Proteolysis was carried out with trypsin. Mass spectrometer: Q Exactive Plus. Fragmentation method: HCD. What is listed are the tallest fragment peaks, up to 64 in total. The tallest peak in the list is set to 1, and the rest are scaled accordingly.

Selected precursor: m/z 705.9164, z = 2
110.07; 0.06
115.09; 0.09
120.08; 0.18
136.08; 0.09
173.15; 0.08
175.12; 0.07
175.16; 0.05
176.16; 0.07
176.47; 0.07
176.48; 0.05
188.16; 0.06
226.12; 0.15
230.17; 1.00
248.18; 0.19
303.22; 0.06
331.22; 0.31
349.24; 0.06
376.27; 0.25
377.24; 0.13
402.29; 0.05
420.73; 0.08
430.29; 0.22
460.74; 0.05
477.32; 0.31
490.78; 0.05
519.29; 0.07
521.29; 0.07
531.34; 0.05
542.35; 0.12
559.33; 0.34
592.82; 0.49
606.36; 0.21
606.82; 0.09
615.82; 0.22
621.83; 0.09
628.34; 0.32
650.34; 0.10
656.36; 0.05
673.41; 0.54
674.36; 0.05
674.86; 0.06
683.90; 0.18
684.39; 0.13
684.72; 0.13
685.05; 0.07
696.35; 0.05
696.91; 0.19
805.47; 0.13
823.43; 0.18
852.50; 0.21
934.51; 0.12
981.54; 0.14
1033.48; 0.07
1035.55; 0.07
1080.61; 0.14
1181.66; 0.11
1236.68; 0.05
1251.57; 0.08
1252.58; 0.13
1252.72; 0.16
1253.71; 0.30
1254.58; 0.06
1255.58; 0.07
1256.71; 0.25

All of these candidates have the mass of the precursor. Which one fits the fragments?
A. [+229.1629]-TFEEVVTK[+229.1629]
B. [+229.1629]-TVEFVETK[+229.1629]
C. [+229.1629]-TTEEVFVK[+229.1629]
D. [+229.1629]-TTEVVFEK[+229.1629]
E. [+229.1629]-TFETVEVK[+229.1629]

Final answer: B, [+229.1629]-TVEFVETK[+229.1629].

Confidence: secure, 98%
Annotated peaks:
mz,ion
120.08,immonium F
230.17,cleaved tag
303.22,a1
331.22,b1
376.27,y1
402.29,a2
430.29,b2
477.32,y2
531.34,a3
559.33,b3
606.36,y3
696.91,p-18^2
805.47,b5
852.50,y5
934.51,b6
981.54,y6
1035.55,b7
1080.61,y7